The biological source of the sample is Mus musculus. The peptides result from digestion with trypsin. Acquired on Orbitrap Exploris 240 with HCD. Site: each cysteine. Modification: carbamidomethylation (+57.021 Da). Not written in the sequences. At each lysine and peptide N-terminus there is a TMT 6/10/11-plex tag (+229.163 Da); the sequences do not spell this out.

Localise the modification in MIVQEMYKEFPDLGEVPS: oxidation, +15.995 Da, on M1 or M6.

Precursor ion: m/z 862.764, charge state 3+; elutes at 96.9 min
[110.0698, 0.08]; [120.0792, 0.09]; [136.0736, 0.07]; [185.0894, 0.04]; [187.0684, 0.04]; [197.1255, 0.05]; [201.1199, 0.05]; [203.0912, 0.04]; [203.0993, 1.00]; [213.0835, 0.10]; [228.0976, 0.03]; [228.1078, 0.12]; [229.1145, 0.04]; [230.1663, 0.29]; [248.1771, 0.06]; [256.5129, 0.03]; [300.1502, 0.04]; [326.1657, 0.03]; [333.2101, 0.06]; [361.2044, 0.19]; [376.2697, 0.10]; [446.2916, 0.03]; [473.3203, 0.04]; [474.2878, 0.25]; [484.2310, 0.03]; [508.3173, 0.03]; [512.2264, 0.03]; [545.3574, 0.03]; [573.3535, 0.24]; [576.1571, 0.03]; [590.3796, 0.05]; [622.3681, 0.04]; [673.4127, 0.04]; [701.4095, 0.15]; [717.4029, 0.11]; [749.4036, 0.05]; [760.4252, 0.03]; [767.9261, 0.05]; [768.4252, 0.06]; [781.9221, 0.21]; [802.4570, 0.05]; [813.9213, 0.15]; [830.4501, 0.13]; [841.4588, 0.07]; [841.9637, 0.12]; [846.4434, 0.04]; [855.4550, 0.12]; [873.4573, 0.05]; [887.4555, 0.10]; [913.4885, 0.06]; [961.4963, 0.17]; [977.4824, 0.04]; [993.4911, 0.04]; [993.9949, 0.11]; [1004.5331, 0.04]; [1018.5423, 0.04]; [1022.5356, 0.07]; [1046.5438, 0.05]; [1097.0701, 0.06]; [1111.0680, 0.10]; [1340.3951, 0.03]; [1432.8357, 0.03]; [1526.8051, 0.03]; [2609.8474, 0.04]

M6 carries the modification: MIVQEM[Oxidation]YKEFPDLGEVPS. When tested against b1 at 361.2044, b2 at 474.2878 and b3 at 573.3535, the placement at M6 holds and the placement at M1 does not.

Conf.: 99%
Annotation: y2 = 203.10, tag ion = 230.17, b2 = 474.29, b3 = 573.35, b1 = 361.20, b4 = 701.41, b9^2 = 813.92, b5 = 830.45, b10^2 = 887.46, int PD = 213.08, immonium F = 120.08, immonium Y = 136.07, a1 = 333.21, b6-64 = 913.49, int VP = 197.13, int DL-28 = 201.12, b8^2 = 749.40, a5 = 802.46, a4 = 673.41, y2-18 = 185.09, b12^2 = 993.49, int LGE = 300.15, int DL = 229.11, int GE = 187.07, b6 = 977.48, int PDLGE = 512.23, a3 = 545.36, int PDL = 326.17, a2 = 446.29